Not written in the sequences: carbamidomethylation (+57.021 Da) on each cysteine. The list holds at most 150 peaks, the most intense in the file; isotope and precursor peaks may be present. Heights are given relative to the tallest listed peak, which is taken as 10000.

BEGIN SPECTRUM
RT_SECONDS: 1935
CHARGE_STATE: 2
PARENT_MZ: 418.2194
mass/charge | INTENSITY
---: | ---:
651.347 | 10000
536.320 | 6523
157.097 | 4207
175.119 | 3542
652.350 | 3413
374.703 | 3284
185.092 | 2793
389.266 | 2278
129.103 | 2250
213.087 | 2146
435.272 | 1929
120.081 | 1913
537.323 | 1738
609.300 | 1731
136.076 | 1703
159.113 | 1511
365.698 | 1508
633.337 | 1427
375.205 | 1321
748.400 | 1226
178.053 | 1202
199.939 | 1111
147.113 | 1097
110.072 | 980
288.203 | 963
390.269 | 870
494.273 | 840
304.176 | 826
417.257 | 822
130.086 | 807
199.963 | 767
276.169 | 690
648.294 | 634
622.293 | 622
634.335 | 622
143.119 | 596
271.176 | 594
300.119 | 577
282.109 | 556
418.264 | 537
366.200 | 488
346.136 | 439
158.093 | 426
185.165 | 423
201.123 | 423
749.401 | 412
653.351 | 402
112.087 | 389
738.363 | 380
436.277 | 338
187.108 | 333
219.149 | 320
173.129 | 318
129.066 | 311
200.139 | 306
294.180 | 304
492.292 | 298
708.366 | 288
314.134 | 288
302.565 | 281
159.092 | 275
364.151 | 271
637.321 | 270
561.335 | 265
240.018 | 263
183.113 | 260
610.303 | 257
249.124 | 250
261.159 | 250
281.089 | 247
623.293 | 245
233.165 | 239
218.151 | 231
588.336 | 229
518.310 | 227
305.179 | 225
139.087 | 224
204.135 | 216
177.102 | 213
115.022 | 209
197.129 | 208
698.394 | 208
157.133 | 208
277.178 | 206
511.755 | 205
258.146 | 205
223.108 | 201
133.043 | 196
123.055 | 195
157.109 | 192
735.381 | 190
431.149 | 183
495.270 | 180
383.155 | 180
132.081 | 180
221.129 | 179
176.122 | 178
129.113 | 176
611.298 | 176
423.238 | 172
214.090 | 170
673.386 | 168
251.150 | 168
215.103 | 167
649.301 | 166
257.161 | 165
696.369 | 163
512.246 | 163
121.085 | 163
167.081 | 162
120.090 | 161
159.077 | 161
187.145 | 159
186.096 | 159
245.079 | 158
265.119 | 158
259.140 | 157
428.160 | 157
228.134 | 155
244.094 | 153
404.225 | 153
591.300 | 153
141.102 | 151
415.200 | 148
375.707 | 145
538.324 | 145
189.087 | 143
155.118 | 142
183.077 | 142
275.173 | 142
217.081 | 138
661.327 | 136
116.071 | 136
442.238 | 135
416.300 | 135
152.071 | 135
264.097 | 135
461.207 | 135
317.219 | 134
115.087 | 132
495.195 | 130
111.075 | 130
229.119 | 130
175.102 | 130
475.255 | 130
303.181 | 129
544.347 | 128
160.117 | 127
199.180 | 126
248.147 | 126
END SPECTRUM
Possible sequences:
  SPDTFIR (almost certain, 99%)
Molecular formula: C37H58N10O12 | Error: +0.8 ppm | Matched intensity: 59% | Bond coverage: 6 of 6 | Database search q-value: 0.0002 | Protein: Uncharacterized protein (GEV33_002357, A0A8J6LIT0) | Residues whose order the peaks leave open: none
Fragment annotation: 112.09 imm(R-NH3); 120.08 imm(F); 121.09 imm(F) 13C; 129.11 imm(R); 157.10 a2; 157.11 y1-H2O; 158.09 y1-NH3; 167.08 b2-H2O; 175.12 y1; 176.12 y1 13C; 185.09 b2; 186.10 b2 13C; 189.09 int. DT-CO; 213.09 int. PD; 214.09 int. PD 13C; 217.08 int. DT; 221.13 int. TF-CO; 233.17 int. FI-CO; 249.12 int. TF; 261.16 int. FI; 271.18 y2-NH3; 282.11 b3-H2O; 288.20 y2; 300.12 b3; 314.13 int. PDT; 364.15 int. DTF; 365.70 y6-H2O++; 366.20 y6-H2O++ 13C; 374.70 y6++; 375.21 y6++ 13C; 375.71 y6++ 13C2; 383.16 b4-H2O; 435.27 y3; 436.28 y3 13C; 461.21 int. PDTF; 518.31 y4-H2O; 536.32 y4; 537.32 y4 13C; 538.32 y4 13C2; 633.34 y5-H2O; 634.34 y5-H2O 13C; 651.35 y5; 652.35 y5 13C; 653.35 y5 13C2; 748.40 y6; 749.40 y6 13C

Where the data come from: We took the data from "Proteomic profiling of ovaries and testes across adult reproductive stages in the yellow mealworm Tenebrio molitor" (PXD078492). The sample was prepared from Tenebrio molitor. The protein sample was treated with trypsin for digestion. Acquired on Q Exactive HF with HCD.